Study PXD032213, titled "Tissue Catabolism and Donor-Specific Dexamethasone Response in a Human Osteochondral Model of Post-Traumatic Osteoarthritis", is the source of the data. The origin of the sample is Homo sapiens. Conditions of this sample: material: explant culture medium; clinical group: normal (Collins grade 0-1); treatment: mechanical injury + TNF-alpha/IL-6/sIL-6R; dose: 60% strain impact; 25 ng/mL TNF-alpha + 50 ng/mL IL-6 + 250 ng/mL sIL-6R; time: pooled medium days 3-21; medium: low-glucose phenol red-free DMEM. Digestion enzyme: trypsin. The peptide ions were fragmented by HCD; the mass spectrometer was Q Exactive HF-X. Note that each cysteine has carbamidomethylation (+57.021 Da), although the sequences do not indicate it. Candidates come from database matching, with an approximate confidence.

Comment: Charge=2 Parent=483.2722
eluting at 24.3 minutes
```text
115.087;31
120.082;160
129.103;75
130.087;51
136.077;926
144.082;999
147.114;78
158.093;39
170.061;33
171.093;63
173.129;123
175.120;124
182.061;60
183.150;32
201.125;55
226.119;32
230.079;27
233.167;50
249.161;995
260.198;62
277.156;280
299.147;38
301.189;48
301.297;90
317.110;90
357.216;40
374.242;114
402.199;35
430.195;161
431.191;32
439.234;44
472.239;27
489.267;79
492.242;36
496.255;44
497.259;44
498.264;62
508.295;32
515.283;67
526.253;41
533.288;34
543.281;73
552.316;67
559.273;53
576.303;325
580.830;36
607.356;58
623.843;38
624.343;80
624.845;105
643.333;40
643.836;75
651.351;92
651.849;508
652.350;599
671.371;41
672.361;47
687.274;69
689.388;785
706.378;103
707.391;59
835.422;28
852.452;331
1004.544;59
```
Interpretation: IYLSDNLK
Confidence: almost certain
Alternative assignments: none
Theoretical neutral mass: 964.5229 Da; Precursor error: +7.1 ppm; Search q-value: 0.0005; Source protein: Fibronectin type III domain-containing protein 1 (FNDC1, Q4ZHG4); Species: Homo sapiens
Ion assignments:
147.114: y1
260.198: y2
374.242: y3
489.267: y4
576.303: y5
689.388: y6
852.452: y7
277.156: b2
129.103: y1-H2O
130.087: y1-NH3
357.216: y3-NH3
472.239: y4-NH3
559.273: y5-NH3
671.371: y6-H2O
672.361: y6-NH3
835.422: y7-NH3
249.161: a2
173.129: internal LS-CO
201.125: internal LS
230.079: internal DN
317.110: internal SDN
430.195: internal LSDN
136.077: immonium Y